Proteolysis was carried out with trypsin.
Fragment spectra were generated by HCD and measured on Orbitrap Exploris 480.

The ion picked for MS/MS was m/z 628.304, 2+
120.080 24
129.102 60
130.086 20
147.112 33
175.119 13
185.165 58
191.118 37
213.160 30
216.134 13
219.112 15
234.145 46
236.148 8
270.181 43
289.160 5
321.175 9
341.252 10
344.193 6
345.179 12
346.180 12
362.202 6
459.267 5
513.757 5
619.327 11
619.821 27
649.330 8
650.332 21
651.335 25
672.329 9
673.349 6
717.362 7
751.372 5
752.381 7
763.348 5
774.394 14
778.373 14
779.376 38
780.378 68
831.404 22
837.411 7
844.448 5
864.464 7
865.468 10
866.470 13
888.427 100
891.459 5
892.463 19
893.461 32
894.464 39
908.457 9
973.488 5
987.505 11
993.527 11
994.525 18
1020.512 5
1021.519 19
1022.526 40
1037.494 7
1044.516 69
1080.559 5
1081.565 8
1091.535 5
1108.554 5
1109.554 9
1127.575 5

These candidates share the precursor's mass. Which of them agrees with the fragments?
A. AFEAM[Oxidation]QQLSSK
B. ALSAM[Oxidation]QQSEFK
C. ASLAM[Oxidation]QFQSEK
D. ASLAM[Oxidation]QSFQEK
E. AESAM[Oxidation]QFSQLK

It's A: AFEAM[Oxidation]QQLSSK. Matched b and y ions stand at 7 for A, 1 for B, 1 for C, 1 for D and 1 for E.

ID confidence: almost certain, 99%
Marked peaks: immonium F 120.080; y1-H2O 129.102; y1-NH3 130.086; y1 147.112; a2 191.118; y2-H2O 216.134; b2 219.112; y2 234.145; y3 321.175; y6-NH3 673.349; y7 837.411; y8-CH4SO 844.448; y8 908.457; y9-CH4SO 973.488; y9 1037.494
Looks chimeric with: RLTYDEIQSK (2+), giving y3 362.202; b5 649.330; b6 778.373; b7 891.459